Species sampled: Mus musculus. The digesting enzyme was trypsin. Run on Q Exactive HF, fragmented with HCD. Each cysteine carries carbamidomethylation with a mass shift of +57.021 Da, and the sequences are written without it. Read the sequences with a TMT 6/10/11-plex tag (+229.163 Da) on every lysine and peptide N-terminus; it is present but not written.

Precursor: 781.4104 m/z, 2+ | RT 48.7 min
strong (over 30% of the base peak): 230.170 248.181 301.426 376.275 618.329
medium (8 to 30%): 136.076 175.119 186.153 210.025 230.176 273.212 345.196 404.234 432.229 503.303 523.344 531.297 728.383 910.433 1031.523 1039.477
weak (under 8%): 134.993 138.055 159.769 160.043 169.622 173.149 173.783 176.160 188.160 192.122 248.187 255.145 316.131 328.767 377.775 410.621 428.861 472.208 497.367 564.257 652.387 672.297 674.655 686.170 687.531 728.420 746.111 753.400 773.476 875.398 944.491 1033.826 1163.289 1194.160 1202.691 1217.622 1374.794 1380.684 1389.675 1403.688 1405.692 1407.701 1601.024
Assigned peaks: 376.275 -> y(1) | 523.344 -> y(2) | 652.387 -> y(3) | 944.491 -> y(5) | 1031.523 -> y(6) | 1217.622 -> y(8) | 345.196 -> b(1) | 432.229 -> b(2) | 531.297 -> b(3) | 618.329 -> b(4) | 910.433 -> b(6) | 1039.477 -> b(7) | 404.234 -> a(2) | 503.303 -> a(3) | 136.076 -> Imm-Y | 230.170 -> tag ion
Best candidate: DSVSYEEFK, probability 99%
Elemental formula: C65[13C]8H110N12[15N]2O23
Calculated monoisotopic mass: 1560.8077 Da
Precursor mass error: -1.0 ppm
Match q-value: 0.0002
Source protein: Lysophosphatidylcholine acyltransferase 2 (Lpcat2, Q8BYI6)